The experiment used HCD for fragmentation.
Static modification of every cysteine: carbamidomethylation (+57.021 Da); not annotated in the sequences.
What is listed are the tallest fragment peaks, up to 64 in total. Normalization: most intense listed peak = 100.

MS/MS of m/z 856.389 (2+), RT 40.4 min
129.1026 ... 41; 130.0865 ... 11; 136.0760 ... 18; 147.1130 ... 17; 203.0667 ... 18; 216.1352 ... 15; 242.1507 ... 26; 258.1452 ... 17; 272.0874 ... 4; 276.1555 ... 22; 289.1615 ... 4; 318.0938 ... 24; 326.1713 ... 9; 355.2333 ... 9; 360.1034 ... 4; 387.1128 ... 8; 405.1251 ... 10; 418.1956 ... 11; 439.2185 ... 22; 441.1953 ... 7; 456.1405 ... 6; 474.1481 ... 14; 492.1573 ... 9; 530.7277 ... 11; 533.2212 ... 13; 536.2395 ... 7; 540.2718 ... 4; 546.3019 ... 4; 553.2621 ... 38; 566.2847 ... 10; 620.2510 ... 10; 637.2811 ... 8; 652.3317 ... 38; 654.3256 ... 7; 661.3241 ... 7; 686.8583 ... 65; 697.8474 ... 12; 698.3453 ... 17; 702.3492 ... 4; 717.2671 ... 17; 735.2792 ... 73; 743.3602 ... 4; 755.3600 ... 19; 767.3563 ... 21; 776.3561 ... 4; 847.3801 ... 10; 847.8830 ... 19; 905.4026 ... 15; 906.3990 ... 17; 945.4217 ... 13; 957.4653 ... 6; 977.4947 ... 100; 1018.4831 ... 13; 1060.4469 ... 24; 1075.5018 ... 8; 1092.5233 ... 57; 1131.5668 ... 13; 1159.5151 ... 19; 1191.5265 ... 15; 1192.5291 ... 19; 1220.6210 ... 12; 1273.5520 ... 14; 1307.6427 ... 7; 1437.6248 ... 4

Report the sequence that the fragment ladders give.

The neutral mass calculated from the precursor m/z 856.389 and charge 2+ is 1710.763 Da.

Start at 19.018 (water plus a proton) and follow the y series from the C-terminus:
y1 147.1130: +128.0952 = K
y2 276.1555: +129.0425 = E
y3 439.2185: +163.0630 = Y
y4 553.2621: +114.0436 = N
y5 652.3317: +99.0696 = V
y6 767.3563: +115.0246 = D
y8 977.4947: +210.1384 = a gap that fits L/I + P (order open)
y9 1092.5233: +115.0286 = D
y10 1220.6210: +128.0977 = K
y11 1307.6427: +87.0217 = S
From the end of the y ladder to the whole peptide (MH+): 404.13 = residues not identified by this step

b ladder from the N-terminus, baseline proton = 1.007:
b2 203.0667: +202.0594 = a gap that fits A + M, or D + S (order open)
b3 318.0938: +115.0271 = D
b4 405.1251: +87.0313 = S
b5 492.1573: +87.0322 = S
b6 620.2510: +128.0937 = K
b7 735.2792: +115.0282 = D
b9 945.4217: +210.1425 = a gap that fits L/I + P (order open)
b10 1060.4469: +115.0252 = D
b11 1159.5151: +99.0682 = V
b12 1273.5520: +114.0369 = N
The last b ion falls 420.21 short of MH+ minus water, which corresponds to residues not identified by this step

These steps get as far as [202.0594 Da]DSSKD[210.1425 Da]DVNYEK, leaving the gaps open.

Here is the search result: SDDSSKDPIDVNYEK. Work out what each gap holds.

202.0594 = SD (calculated 202.059)
210.1425 = PI (calculated 210.137)
Its calculated mass is 1710.758 Da, and the precursor gives 1710.763.

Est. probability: 0.99
Identified fragments: y1 at 147.1130, y2 at 276.1555, y3 at 439.2185, y4 at 553.2621, y5 at 652.3317, y6 at 767.3563, y8 at 977.4947, y9 at 1092.5233, y10 at 1220.6210, y11 at 1307.6427, y11++ at 654.3256, y12++ at 697.8474, y13++ at 755.3600, b2 at 203.0667, b3 at 318.0938, b4 at 405.1251, b5 at 492.1573, b6 at 620.2510, b7 at 735.2792, b9 at 945.4217, b10 at 1060.4469, b10++ at 530.7277, b11 at 1159.5151, b12 at 1273.5520, b12++ at 637.2811, y1-H2O at 129.1026, y1-NH3 at 130.0865, y2-H2O at 258.1452, y4-NH3 at 536.2395, y9-NH3 at 1075.5018, b4-H2O at 387.1128, b5-H2O at 474.1481, b7-H2O at 717.2671, precursor-H2O++ at 847.3801, precursor-NH3++ at 847.8830, SK internal at 216.1352, DPI internal at 326.1713, DSSK internal at 418.1956, DPID internal at 441.1953, PIDVNY internal at 702.3492, imm Y at 136.0760, y12++ isotope at 698.3453